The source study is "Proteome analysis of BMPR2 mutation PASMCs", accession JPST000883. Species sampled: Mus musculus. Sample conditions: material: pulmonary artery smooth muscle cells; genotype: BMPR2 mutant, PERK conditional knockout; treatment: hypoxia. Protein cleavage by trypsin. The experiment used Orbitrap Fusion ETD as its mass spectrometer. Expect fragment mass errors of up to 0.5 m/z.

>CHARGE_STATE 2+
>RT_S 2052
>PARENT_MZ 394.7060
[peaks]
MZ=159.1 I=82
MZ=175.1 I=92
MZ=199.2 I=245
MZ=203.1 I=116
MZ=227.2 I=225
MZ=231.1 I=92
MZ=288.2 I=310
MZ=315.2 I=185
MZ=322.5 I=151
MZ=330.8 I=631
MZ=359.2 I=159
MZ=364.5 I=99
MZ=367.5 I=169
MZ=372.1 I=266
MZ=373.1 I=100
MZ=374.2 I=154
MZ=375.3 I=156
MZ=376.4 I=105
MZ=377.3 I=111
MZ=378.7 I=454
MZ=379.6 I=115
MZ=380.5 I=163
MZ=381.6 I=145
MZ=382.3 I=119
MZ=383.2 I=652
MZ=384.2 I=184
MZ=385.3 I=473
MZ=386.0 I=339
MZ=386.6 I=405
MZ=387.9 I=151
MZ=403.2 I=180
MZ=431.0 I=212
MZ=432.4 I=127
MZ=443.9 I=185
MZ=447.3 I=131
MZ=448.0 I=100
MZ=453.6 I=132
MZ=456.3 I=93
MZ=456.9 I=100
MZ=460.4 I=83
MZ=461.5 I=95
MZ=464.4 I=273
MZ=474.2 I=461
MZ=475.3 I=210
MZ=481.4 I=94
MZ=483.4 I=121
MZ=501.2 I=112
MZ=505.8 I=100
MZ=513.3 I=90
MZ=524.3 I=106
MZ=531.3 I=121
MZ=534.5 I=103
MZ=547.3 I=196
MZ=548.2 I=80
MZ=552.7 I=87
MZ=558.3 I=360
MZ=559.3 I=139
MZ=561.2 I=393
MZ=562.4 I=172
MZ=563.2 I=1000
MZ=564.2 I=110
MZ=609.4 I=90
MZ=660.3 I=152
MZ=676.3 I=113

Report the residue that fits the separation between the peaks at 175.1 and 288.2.
Delta = 113.1; match: leucine or isoleucine (L/I) (residue mass 113.1).

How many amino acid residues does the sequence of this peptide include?
The peptide is 7 residues long.

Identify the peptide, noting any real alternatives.
AGWADIR
Confidence: 0.99
Next best: none found

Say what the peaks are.
Imm-W 159.1
y1 175.1
y2 288.2
b3 315.2
y5^2 330.8
parent-H2O^2 385.3
y3 403.2
y4 474.2
b5 501.2
y5 660.3

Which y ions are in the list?
y1, y2, y3, y4 and y5.

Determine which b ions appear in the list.
b3 and b5.